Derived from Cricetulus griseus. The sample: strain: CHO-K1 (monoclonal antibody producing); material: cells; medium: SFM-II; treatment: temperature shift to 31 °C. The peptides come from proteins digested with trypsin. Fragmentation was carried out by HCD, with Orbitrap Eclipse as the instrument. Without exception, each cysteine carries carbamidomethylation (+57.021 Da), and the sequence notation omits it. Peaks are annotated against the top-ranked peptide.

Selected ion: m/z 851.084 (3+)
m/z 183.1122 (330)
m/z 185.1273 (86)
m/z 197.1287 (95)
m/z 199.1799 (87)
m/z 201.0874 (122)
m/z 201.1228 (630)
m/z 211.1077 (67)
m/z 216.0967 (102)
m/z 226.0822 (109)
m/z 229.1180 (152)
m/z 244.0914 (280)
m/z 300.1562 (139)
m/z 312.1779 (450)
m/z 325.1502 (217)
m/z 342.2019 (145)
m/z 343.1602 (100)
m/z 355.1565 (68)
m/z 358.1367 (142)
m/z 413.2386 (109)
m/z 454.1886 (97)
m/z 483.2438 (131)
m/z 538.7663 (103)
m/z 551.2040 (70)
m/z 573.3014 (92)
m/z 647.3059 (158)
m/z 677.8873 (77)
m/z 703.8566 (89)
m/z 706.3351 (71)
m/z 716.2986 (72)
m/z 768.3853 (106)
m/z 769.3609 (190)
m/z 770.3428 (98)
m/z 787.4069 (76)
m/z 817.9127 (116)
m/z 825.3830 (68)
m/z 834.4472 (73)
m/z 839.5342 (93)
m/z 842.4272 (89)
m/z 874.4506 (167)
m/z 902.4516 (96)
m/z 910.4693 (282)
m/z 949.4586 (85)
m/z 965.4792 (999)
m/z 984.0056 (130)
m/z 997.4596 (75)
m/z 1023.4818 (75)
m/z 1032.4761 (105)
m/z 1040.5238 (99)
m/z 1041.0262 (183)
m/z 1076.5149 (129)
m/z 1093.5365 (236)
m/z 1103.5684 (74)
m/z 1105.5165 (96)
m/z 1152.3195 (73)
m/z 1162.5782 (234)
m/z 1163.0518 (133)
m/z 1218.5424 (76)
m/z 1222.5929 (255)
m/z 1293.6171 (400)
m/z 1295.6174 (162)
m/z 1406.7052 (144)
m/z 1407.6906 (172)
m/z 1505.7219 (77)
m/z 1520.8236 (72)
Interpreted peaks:
y2 +HR	312.1779
y6	769.3609
y8 +PV	965.4792
y8²⁺	483.2438
y9 +Q	1093.5365
y10 +E	1222.5929
y11 +A	1293.6171
y11²⁺	647.3059
y12 +I	1406.7052
y12²⁺	703.8566
y14²⁺ +DL	817.9127
y15²⁺ +I	874.4506
y18²⁺ +NFA	1040.5238
b2 +EV	229.1180
b3 +N	343.1602
b9	1032.4761
y9-NH3	1076.5149
y9-NH3²⁺	538.7663
b2-H2O	211.1077
b3-H2O	325.1502
b4-H2O	454.1886
b6-NH3	716.2986
a2	201.1228
AI internal	185.1273
PV internal	197.1287
AE internal	201.0874
NE-CO internal	216.0967
NE-H2O internal	226.0822
NE internal	244.0914
AID internal	300.1562
IDL internal	342.2019
NEN internal	358.1367
AIDL internal	413.2386
y18²⁺ M+1	1041.0262
Plausible peptides:
1. EVNENFAIDLIAEQPVNEVDHR (prob. 0.99)
Theoretical neutral mass: 2550.2350 Da
Bond coverage: 13 of 21
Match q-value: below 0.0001
Neutral mass: 2550.230 Da